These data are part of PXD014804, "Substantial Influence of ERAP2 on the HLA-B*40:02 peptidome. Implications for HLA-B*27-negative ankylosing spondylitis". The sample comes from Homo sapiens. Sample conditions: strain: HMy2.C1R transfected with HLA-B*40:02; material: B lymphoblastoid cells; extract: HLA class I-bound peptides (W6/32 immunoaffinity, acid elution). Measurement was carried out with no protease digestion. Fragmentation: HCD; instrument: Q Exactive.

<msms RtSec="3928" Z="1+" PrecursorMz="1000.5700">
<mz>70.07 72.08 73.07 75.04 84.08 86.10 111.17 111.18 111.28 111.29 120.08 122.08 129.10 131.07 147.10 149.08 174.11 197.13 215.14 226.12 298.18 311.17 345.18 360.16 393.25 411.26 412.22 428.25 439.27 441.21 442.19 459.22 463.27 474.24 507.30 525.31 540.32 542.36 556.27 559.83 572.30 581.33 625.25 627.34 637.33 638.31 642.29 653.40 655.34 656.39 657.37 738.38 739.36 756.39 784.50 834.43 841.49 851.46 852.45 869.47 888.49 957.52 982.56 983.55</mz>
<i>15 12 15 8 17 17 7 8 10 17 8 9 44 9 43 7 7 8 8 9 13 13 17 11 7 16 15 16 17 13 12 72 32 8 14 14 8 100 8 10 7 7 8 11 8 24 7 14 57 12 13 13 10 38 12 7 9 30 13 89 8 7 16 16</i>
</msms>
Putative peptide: SEKNPVTLL (confidence 0.99)
Modifications: none
Calculated mass: 999.5601 Da
Mass error: +2.7 ppm
Backbone bonds with an ion: 7 of 8
Protein: Spindle and kinetochore-associated protein 2 (SKA2, Q8WVK7)
Protein positions: 39-47
Neutral mass: 999.563 Da
Stretches of unproven order: S1-E2
Fragment assignments: 70.07 = immonium P | 72.08 = immonium V | 84.08 = immonium K-NH3 | 86.10 = immonium L/I | 197.13 = PV internal | 215.14 = TL internal | 298.18 = PVT internal | 311.17 = NPV internal | 345.18 = b3 | 411.26 = PVTL internal | 412.22 = NPVT internal | 439.27 = KNPV internal | 441.21 = b4-H2O | 442.19 = b4-NH3 | 459.22 = b4 | 542.36 = y5 | 556.27 = b5 | 627.34 = a6 | 637.33 = b6-H2O | 638.31 = b6-NH3 | 655.34 = b6 | 656.39 = y6 | 738.38 = b7-H2O | 739.36 = b7-NH3 | 756.39 = b7 | 784.50 = y7 | 851.46 = b8-H2O | 852.45 = b8-NH3 | 869.47 = b8 | 982.56 = precursor-H2O